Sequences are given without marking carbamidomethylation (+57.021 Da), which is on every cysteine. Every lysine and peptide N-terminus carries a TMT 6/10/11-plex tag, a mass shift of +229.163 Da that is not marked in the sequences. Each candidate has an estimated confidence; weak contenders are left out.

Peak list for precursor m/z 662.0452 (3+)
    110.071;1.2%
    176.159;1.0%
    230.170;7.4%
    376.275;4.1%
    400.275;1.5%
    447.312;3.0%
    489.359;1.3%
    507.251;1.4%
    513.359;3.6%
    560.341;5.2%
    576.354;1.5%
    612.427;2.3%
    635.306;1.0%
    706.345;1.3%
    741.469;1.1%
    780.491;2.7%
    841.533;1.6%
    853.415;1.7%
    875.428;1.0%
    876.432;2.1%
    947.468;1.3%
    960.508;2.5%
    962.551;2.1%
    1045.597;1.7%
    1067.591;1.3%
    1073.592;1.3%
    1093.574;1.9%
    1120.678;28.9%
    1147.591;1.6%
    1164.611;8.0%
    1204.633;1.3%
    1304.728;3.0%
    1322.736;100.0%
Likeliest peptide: GREPYQIMPGHIK 90%
Chemical formula: C84[13C]8H148N22[15N]2O22S; Monoisotopic mass: 1983.1130 Da; Error: +0.4 ppm; Bond coverage: 5 of 12; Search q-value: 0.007; Protein match: UDP-N-acetylmuramoyl-L-alanyl-D-glutamate--L-lysine ligase (murE, P65479); Protein positions: 458-470; Taxon: Staphylococcus aureus; Observed mass: 1983.114 Da
Assignments: 110.071 immonium H | 230.170 cleaved tag | 376.275 y1 | 489.359 y2 | 780.491 y5 | 960.508 b6 | 1045.597 a7 | 1073.592 b7 | 1204.633 b8

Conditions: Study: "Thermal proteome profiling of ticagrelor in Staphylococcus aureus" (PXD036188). Sample source (organism): Staphylococcus aureus. Experimental condition: tmt mix: ticagrelor doses and temperatures (2D thermal proteome profiling). Peptides were produced with trypsin as the protease. What were the spectra measured on? Q Exactive.